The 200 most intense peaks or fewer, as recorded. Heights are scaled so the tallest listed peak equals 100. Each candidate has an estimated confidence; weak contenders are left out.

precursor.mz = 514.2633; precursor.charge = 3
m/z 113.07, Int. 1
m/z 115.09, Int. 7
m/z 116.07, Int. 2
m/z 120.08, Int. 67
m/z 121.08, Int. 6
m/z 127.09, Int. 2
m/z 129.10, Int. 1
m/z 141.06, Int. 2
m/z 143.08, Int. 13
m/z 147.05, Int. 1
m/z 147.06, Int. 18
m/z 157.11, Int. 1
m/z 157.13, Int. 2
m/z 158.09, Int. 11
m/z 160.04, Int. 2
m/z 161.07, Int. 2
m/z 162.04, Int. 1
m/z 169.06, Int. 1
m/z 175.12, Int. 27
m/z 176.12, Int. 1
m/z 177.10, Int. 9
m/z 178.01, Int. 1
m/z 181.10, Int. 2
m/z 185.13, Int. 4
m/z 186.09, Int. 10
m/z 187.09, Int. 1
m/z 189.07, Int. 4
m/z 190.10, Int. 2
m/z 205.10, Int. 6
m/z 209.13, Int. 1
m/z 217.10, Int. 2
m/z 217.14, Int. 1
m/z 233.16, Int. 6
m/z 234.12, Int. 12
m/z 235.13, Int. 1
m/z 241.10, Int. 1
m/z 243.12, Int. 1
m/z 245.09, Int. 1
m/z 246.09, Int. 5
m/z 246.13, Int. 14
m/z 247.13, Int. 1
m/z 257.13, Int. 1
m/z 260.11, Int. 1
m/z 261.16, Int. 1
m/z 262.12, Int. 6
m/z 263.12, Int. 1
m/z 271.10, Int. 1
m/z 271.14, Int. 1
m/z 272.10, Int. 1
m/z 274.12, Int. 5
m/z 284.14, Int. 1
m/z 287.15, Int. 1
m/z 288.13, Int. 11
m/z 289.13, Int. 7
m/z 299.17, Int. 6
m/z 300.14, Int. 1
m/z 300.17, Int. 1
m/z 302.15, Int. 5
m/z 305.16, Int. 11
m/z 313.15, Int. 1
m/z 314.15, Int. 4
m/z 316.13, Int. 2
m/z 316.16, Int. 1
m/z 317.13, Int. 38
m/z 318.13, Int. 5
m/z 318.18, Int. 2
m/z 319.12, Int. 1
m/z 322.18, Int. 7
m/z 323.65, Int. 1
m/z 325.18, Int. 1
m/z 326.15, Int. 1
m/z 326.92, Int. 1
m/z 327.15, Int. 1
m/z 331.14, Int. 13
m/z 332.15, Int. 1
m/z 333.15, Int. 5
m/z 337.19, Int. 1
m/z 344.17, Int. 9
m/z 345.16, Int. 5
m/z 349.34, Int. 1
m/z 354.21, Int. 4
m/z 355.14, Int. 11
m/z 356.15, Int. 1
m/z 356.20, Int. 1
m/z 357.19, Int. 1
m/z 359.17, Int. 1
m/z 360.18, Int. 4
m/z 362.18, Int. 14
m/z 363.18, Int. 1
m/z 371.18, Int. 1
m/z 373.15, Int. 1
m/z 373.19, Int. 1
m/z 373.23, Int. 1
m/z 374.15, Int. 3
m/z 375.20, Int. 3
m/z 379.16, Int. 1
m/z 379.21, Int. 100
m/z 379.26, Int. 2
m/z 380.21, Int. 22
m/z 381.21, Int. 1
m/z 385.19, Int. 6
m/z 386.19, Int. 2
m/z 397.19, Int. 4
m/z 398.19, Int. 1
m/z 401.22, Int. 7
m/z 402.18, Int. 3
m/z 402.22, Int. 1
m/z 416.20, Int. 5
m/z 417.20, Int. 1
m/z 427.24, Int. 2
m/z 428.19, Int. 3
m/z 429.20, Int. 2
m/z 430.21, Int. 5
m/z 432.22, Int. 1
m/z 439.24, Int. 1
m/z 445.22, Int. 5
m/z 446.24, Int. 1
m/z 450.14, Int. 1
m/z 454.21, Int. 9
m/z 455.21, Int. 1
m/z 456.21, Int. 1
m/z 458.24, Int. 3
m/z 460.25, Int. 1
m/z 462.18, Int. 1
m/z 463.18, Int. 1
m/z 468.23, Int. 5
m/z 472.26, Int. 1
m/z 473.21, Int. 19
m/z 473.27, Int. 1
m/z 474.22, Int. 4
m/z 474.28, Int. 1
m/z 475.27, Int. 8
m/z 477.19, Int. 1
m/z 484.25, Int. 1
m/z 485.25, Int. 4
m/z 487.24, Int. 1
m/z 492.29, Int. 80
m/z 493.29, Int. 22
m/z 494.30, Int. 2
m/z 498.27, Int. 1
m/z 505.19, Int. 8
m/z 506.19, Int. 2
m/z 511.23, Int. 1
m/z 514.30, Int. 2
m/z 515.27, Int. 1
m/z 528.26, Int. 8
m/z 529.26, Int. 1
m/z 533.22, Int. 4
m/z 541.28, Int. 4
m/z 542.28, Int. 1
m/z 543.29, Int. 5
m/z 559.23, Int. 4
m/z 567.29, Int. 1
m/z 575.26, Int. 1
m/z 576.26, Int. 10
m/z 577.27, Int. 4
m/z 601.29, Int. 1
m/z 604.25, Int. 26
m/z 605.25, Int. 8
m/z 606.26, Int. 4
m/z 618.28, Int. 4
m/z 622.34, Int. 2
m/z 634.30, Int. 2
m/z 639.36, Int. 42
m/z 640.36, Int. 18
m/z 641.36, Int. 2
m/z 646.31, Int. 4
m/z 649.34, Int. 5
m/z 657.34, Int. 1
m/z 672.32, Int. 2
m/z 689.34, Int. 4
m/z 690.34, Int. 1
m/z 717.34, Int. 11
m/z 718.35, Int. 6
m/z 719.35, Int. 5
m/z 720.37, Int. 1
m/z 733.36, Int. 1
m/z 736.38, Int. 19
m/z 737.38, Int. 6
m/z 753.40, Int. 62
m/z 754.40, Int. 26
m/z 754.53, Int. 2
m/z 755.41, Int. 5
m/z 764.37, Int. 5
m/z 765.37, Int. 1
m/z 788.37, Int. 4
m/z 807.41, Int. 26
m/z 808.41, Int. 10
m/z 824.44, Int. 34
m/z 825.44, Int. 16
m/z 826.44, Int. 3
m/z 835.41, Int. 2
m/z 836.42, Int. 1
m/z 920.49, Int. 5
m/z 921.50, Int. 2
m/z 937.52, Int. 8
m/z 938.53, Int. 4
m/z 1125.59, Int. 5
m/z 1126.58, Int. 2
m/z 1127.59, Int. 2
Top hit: [+43.0058]-AAMVGMLANFLGFR
Reliability: strong, 90%
Next best: none
Mods: carbamylation on the N-terminus
Molecular formula: C69H109N19O17S2
Theoretical neutral mass: 1539.7690 Da
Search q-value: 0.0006
Protein: Angiotensinogen (AGT, P01019)
Neutral mass: 1539.768 Da
Order not shown by the fragments: A1-A2
Fragment ions: y_3 379.21 | y_4 492.29 | immonium F 120.08 | y_6 753.40 | y_5 639.36 | b_3 317.13 | y_7 824.44 | y_1 175.12 | y_7-NH3 807.41 | b_6 604.25 | y_6+i 754.40 | y_4+i 493.29 | y_3+i 380.21 | b_5 473.21 | y_6-NH3 736.38 | y_5+i 640.36 | y_7+i 825.44 | y_3-NH3 362.18 | internal-NF-CO 234.12 | internal-MVG 288.13 | b_7 717.34 | y_2-NH3 305.16 | a_2 158.09 | y_7-NH3+i 808.41 | a_6 576.26 | b_2 186.09 | internal-GF-CO 177.10 | y_4-NH3 475.27 | y_8 937.52 | a_3 289.13 | internal-VGML 401.22 | y_2 322.18 | internal-NF 262.12 | immonium F+i 121.08 | internal-LAN 299.17 | internal-GF 205.10 | internal-FL-CO 233.16 | y_6-NH3+i 737.38 | b_7+i 718.35 | internal-MLAN 430.21 | internal-ANF 333.15 | b_7+2i 719.35 | a_5 445.22 | b_3+i 318.13 | y_6+2i 755.41 | y_10 1125.59 | b_4 416.20 | y_8-NH3 920.49 | internal-AMV 302.15 | b_5+i 474.22 | internal-GM 189.07 | internal-LA 185.13 | a_7 689.34 | a_6+i 577.27 | y_8+i 938.53 | b_8 788.37 | internal-NFL 375.20 | y_7+2i 826.44 | y_10+i 1126.58 | y_4+2i 494.30 | y_5-NH3 622.34 | y_10+2i 1127.59 | internal-LA-CO 157.13 | internal-GM-CO 161.07 | y_5+2i 641.36 | internal-FLG 318.18 | internal-AMVG 359.17 | y_3+2i 381.21 | internal-VGML+i 402.22 | internal-GMLA 373.19 | y_1+i 176.12 | internal-FL 261.16 | internal-LANF 446.24 | y_1-H2O 157.11 | y_3-NH3+i 363.18 | b_4+i 417.20 | a_7+i 690.34 | internal-NF+i 263.12 | b_2+i 187.09 | internal-LAN+i 300.17 | internal-NFLG 432.22 | b_4-H2O 398.19 | internal-NF-CO+i 235.13

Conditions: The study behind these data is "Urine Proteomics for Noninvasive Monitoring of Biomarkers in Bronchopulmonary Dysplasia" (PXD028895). The biological material was derived from Homo sapiens. The sample: material: urine; time: within 72 hours of birth; extract: MStern Blotting tryptic digest. Proteins were subjected to digestion with trypsin. MS/MS on Q Exactive, fragmentation by HCD.